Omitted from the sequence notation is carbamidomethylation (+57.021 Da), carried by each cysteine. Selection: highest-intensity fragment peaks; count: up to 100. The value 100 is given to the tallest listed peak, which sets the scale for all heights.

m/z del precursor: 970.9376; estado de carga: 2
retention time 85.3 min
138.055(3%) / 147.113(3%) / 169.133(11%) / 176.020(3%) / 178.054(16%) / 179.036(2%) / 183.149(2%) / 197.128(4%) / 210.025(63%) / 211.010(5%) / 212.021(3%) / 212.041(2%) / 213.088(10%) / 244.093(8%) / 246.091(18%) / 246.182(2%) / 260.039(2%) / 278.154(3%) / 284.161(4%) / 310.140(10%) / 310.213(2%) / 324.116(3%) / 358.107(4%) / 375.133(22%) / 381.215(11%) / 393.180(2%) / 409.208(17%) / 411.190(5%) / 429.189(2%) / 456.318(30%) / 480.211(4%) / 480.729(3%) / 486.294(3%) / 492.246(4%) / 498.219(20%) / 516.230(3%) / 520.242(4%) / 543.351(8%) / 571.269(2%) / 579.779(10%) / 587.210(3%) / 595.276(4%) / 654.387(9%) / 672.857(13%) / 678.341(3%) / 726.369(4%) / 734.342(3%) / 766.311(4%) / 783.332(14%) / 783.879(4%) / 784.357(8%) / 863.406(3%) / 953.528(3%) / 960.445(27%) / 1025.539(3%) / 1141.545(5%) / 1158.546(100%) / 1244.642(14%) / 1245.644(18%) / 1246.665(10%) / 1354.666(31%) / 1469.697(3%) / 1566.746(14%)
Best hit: MNEPDPVPTPEQQAEMK
Conf.: 99%
Elemental formula: C81H129N21O30S2
Error: -2.5 ppm
Matched intensity: 51%
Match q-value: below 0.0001
Residues whose order the peaks leave open: M1-N2, P6-V7, P8-T9, P10-E15
Peak assignments: 147.113 [y1], 278.154 [y2], 960.445 [y8], 480.729 [y8++], 1158.546 [y10], 579.779 [y10++], 1354.666 [y12], 1469.697 [y13], 1566.746 [y14], 783.879 [y14++], 246.091 [b2], 375.133 [b3], 587.210 [b5], 783.332 [b7], 571.269 [y10-NH3++], 358.107 [b3-NH3], 766.311 [b7-NH3], 169.133 [int(PV-CO)], 197.128 [int(PV)], 213.088 [int(PD)], 244.093 [int(NE)], 310.140 [int(PDP)], 409.208 [int(PDPV)]

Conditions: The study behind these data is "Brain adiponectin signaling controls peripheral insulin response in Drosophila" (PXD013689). Organism(s): Drosophila melanogaster. The sample: material: whole larvae lysate; extract: anti-Myc immunoprecipitation. Proteins were proteolysed with trypsin. Data were collected on Q Exactive.